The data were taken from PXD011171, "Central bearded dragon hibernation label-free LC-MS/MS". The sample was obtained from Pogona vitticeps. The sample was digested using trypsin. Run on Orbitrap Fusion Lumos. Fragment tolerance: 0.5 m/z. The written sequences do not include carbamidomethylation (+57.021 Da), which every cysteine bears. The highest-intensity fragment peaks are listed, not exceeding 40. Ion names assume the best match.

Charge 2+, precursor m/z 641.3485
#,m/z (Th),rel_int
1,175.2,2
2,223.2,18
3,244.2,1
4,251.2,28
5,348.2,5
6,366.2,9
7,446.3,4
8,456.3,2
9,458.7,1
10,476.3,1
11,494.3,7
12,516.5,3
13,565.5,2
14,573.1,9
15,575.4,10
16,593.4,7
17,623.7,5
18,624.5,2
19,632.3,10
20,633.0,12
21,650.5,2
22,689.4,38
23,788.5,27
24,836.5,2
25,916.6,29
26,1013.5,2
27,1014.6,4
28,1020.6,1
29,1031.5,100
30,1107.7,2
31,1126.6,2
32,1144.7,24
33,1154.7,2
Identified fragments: y1 +R at 175.2; y4 +ALS at 446.3; y7 +GGE at 689.4; y8 +V at 788.5; y9 +K at 916.6; y10 +D at 1031.5; y10²⁺ at 516.5; y11 +L at 1144.7; y11²⁺ at 573.1; b2 +HL at 251.2; b3 +D at 366.2; b4 +K at 494.3; b5 +V at 593.4; b6 +G at 650.5; b8 +GE at 836.5; b10 +AL at 1020.6; b11 +S at 1107.7; y2-H2O at 244.2; y10-H2O at 1013.5; y10-NH3 at 1014.6; b3-H2O at 348.2; b4-H2O at 476.3; a2 at 223.2; y5 or b5-H2O at 575.4
Hits:
#1 HLDKVGGEALSR (0.99)
Modifications: none | Calculated monoisotopic mass: 1280.6837 Da | Intensity explained: 90% | From protein: Hemoglobin subunit alpha-D-like (LOC110089112, A0A6J0V5V6) | Species: Pogona vitticeps | Measured neutral mass: 1280.682 Da | Specificity: one end was not made by the enzyme